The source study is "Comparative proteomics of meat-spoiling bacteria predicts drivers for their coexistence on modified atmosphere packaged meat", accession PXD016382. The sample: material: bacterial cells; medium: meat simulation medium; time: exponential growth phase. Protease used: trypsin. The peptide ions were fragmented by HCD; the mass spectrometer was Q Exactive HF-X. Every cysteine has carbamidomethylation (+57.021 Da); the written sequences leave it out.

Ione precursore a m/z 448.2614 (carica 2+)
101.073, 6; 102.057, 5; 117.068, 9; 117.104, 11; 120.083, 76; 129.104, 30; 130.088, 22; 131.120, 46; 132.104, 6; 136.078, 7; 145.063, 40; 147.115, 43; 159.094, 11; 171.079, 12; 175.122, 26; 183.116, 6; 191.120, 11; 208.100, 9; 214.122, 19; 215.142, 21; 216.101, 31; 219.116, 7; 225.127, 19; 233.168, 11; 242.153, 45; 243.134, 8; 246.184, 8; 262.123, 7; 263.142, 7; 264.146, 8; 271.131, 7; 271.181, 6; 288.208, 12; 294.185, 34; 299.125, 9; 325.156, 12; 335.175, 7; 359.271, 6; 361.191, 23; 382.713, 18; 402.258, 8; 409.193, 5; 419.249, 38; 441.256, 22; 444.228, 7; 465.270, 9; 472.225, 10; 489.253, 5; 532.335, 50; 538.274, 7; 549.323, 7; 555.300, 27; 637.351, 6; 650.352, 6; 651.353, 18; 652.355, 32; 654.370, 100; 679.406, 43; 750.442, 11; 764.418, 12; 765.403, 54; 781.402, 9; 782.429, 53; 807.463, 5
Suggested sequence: IQVNFFK (99%)
Mods: none; Error: +13.3 ppm; Explained intensity: 48%; Bond coverage: 6 of 6; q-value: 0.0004; Residues the ladder does not order: none
Fragment annotation: immonium Q = 101.073, immonium F = 120.083, y1-H2O = 129.104, y1-NH3 = 130.088, y1 = 147.115, internal VN = 214.122, b2-NH3 = 225.127, b2 = 242.153, internal NF = 262.123, y2 = 294.185, internal VNF = 361.191, internal NFF = 409.193, y3 = 441.256, internal QVNF = 489.253, y4-NH3 = 538.274, y4 = 555.300, y5 = 654.370, y6-NH3 = 765.403, y6 = 782.429